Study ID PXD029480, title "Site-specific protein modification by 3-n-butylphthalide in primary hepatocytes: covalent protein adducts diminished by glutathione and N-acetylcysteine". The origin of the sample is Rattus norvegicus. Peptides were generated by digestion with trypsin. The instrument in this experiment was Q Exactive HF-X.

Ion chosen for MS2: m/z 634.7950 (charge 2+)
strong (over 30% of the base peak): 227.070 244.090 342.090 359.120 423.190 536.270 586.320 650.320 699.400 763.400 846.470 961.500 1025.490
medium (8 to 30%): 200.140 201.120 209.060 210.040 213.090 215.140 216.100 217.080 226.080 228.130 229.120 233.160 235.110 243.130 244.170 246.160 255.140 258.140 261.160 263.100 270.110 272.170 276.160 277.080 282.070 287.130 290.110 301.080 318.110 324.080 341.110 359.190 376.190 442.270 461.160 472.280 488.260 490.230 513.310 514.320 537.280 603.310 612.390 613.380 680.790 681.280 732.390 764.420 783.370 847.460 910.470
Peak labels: 276.160: y2; 423.190: y3; 536.270: y4; 650.320: y5; 763.400: y6; 910.470: y7; 1025.490: y8; 244.090: b2; 359.120: b3; 258.140: y2-H2O; 359.190: y3-CH4SO; 586.320: y5-CH4SO; 699.400: y6-CH4SO; 846.470: y7-CH4SO; 961.500: y8-CH4SO; 226.080: b2-H2O; 227.070: b2-NH3; 341.110: b3-H2O; 342.090: b3-NH3; 216.100: a2; 261.160: internal-FL; 263.100: internal-DF; 490.230: internal-DFLN
Putative IDs:
1) DQDFLNLM(+15.99)EK 99%
Modified residues: oxidation on M8
Calculated monoisotopic mass: 1267.5755 Da
Explained intensity: 63%
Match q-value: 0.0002
Stretches of unproven order: D1-Q2, E9-K10